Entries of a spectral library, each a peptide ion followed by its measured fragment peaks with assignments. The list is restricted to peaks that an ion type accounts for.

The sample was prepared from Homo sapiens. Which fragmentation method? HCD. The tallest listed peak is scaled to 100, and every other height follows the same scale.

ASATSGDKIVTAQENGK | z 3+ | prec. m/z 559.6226
129.103	33	y1-18
131.082	12	a2
141.066	8	b2-18
145.098	12	AT-28 internal
159.077	16	b2
173.093	15	AT internal
200.103	7	AQ internal
204.136	9	y2
212.104	31	b3-18
301.152	14	y3-17
318.178	27	y3
388.184	9	SGDK internal
447.225	14	y4
575.283	10	y5
646.317	31	y6
718.335	9	b8
747.363	100	y7
831.414	12	b9
846.433	50	y8
959.511	12	y9
Estimated confidence: 99%

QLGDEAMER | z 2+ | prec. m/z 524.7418
145.061	4	GD-28 internal
173.056	16	GD internal
175.120	50	y1
214.156	31	a2
224.140	26	b2-18
225.124	30	b2-17
242.150	6	b2
245.078	8	DE internal
261.091	5	ME internal
281.162	5	b3-18
282.145	5	b3-17
284.089	6	GDE-18 internal
287.136	6	y2-17
302.099	9	GDE internal
304.162	22	y2
396.190	23	b4-18
397.173	17	b4-17
418.178	4	y3-17
435.203	42	y3
506.241	81	y4
515.737	13	parent-18^2
596.271	5	b6-18
617.273	19	y5-18
635.283	76	y5
750.310	16	y6
789.324	7	y7-18
807.332	100	y7
920.418	9	y8
Estimated confidence: 99%

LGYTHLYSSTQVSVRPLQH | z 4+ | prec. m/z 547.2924
110.072	65	immonium H
136.076	48	immonium Y
143.119	14	a2
156.077	100	y1
171.113	18	b2
239.115	14	TH internal
251.151	13	HL internal
418.742	13	y7^2
459.201	21	GYTH internal
468.276	12	y8^2
494.276	15	y4
544.290	22	a5
572.284	41	b5
582.828	12	y10^2
584.648	23	y15^3
618.334	15	y16^3
626.344	10	y11^2
650.376	16	y5
669.862	20	y12^2
672.682	13	y17^3
691.691	60	y18^3
749.449	13	y6
751.394	33	y13^2
807.935	22	y14^2
836.477	69	y7
935.547	31	y8
Estimated confidence: 99%

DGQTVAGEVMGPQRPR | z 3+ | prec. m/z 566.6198
145.061	11	a2
173.056	20	b2
175.120	12	y1
258.110	12	AGE internal
272.172	19	y2
283.105	13	b3-18
286.141	7	GEV internal
301.115	13	b3
355.708	7	y6^2
357.180	8	VAGE internal
384.153	24	b4-18
402.164	8	b4
470.763	25	y8^2
483.222	9	b5-18
563.795	41	y10^2
599.314	100	y11^2
636.361	12	y5-17
648.848	37	y12^2
693.382	35	y6-17
699.372	56	y13^2
710.407	9	y6
824.423	20	y7-17
Estimated confidence: 99%